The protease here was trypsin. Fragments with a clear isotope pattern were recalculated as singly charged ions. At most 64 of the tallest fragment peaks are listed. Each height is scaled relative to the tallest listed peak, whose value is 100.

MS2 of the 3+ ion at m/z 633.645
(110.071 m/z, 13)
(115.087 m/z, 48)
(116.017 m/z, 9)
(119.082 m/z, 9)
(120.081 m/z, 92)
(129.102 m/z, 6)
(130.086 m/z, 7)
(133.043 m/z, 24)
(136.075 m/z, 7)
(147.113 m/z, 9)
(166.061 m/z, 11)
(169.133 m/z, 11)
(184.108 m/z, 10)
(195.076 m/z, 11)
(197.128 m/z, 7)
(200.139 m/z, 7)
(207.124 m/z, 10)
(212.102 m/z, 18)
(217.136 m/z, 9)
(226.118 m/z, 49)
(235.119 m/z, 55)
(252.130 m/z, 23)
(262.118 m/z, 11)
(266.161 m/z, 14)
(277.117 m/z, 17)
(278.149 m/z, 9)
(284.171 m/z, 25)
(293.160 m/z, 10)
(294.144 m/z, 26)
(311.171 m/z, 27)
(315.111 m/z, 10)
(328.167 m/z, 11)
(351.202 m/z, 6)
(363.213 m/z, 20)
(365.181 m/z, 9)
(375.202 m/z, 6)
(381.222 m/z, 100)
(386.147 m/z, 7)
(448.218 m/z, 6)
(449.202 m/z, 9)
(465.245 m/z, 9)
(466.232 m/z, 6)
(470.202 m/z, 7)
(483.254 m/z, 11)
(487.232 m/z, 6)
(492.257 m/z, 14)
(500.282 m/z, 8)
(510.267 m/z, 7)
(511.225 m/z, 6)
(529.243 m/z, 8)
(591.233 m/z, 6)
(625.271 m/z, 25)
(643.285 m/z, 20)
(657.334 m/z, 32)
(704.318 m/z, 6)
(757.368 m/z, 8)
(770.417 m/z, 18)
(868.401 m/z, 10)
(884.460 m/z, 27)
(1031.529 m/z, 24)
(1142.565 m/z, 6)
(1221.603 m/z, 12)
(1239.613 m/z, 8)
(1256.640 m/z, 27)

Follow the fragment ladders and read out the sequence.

The precursor appears at m/z 633.645 with charge 3+; its neutral mass is 1897.913 Da.

With water plus a proton (19.018) as the starting point, the y ladder from the C-terminus reads:
y1 147.113: +128.095 = K
y2 284.171: +137.058 = H
y3 381.222: +97.051 = P
y4 510.267: +129.045 = E
y5 657.334: +147.067 = F
y6 770.417: +113.083 = L/I
y7 884.460: +114.043 = N
y8 1031.529: +147.069 = F
y10 1256.640: +225.111 = a gap, perhaps P + Q
From the final y ion to the full peptide (MH+): 642.28 = a stretch of undetermined residues

b-ion ladder, read starting at the N-terminus, from a single proton (1.007):
b2 212.102: +211.095 = a gap, perhaps N + P
b3 311.171: +99.069 = V
b5 483.254: +172.083 = a gap, perhaps A + T
b6 643.285: +160.031 = C(+57.02)
b8 868.401: +225.116 = a gap, perhaps P + Q

Sequence with mass gaps: {211.095}V{172.083}C[+57.0215]{225.116}FNLFEPHK. Each L may be isoleucine.

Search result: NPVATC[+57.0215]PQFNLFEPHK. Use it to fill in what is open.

Gap 211.095 -> NP (211.096)
Gap 172.083 -> AT (172.085)
Gap 225.116 -> PQ (225.111)
Peptide mass: 1897.915 Da (calculated).

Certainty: 0.99
Annotation: 147.113 y1+; 284.171 y2+; 381.222 y3+; 510.267 y4+; 657.334 y5+; 770.417 y6+; 884.460 y7+; 1031.529 y8+; 1256.640 y10+; 212.102 b2+; 311.171 b3+; 483.254 b5+; 643.285 b6+; 868.401 b8+; 129.102 y1-H2O+; 130.086 y1-NH3+; 266.161 y2-H2O+; 363.213 y3-H2O+; 492.257 y4-H2O+; 1142.565 y9-NH3+; 1239.613 y10-NH3+; 195.076 b2-NH3+; 293.160 b3-H2O+; 294.144 b3-NH3+; 365.181 b4-NH3+; 465.245 b5-H2O+; 466.232 b5-NH3+; 625.271 b6-H2O+; 184.108 a2+; 169.133 internal-PV-CO; 197.128 internal-PV; 207.124 internal-PH-CO; 226.118 internal-PQ; 235.119 internal-PH; 262.118 internal-FN; 277.117 internal-FE; 375.202 internal-FNL; 386.147 internal-C[+57.0215]PQ; 487.232 internal-PQFN; 511.225 internal-FEPH; 529.243 internal-PVATC[+57.0215]; 110.071 immonium H; 120.081 immonium F; 133.043 immonium C(cam)